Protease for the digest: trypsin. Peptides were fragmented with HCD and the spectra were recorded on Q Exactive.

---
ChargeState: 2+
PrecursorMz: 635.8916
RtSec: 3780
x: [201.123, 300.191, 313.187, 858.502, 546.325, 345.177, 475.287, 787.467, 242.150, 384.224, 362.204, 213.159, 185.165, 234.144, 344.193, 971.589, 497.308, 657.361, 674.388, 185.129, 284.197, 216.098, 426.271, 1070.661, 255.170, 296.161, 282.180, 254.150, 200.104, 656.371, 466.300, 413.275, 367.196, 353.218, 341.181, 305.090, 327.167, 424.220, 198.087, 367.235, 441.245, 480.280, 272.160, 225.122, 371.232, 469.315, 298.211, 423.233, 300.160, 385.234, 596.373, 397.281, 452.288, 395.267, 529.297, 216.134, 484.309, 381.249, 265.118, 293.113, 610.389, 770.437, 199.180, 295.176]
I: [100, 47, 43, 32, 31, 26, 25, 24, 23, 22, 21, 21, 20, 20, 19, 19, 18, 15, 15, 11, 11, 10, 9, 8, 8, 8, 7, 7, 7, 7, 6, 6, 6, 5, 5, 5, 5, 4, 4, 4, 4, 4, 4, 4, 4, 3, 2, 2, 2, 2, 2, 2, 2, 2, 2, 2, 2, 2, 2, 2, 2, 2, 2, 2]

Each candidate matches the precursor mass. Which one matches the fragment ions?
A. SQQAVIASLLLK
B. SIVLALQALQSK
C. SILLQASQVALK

Answer: B (SIVLALQALQSK).

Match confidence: 0.99
Annotation:
185.129 int LA
185.165 int IV-CO
198.087 int QS-H2O
200.104 int QA
201.123 b2
213.159 int IV
216.098 int QS
216.134 y2-H2O
234.144 y2
242.150 int LQ
282.180 b3-H2O
284.197 int VLA
298.211 int LAL
300.191 b3
313.187 int ALQ
344.193 y3-H2O
345.177 y3-NH3
362.204 y3
384.224 int ALQA
385.234 y7-H2O(2+)
395.267 b4-H2O
397.281 int IVLA
413.275 b4
426.271 int LALQ
441.245 int QALQ
466.300 b5-H2O
475.287 y4
484.309 b5
529.297 y5-NH3
546.325 y5
656.371 y6-H2O
657.361 y6-NH3
674.388 y6
770.437 y7-NH3
787.467 y7
858.502 y8
971.589 y9
1070.661 y10